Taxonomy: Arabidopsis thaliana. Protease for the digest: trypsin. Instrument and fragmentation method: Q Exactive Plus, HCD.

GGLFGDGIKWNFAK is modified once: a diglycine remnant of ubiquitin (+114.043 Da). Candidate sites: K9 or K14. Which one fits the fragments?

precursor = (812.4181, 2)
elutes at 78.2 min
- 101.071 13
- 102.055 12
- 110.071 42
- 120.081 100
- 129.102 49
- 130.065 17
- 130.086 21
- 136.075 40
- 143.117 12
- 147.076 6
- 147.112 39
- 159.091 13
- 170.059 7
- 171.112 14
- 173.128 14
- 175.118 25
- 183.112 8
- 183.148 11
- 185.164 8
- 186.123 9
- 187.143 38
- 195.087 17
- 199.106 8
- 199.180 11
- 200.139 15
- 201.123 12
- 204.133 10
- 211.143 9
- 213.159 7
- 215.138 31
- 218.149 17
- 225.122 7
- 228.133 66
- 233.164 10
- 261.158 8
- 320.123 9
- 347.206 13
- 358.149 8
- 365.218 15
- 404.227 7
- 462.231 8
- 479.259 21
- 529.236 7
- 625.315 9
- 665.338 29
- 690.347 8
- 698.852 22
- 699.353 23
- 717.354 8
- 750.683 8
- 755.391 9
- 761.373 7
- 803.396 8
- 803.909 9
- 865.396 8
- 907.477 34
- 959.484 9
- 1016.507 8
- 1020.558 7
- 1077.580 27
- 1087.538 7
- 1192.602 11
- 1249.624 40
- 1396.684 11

The peptide is GGLFGDGIK[+114.0429]WNFAK; the site is K9. The ion evidence from y1 at 147.112, y2 at 218.149 and y5 at 665.338 matches a modified K9 and not a modification on K14.

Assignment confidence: near certain
Interpreted peaks:
120.081,imm F
129.102,y1-H2O
130.086,y1-NH3
143.117,int(GL-CO)
147.112,y1
159.091,imm W
171.112,int(GL)
200.139,a3
201.123,y2-NH3
218.149,y2
228.133,b3
233.164,int(LF-CO)
261.158,int(LF)
320.123,int(FGD)
347.206,y3-H2O
365.218,y3
462.231,y4-NH3
479.259,y4
529.236,b6-H2O
625.315,y10++
665.338,y5
698.852,y11++
699.353,y11++ 13C
717.354,b8
755.391,y12++
803.909,precursor-NH3++
907.477,y6
959.484,b9
1020.558,y7
1077.580,y8
1192.602,y9
1249.624,y10
1396.684,y11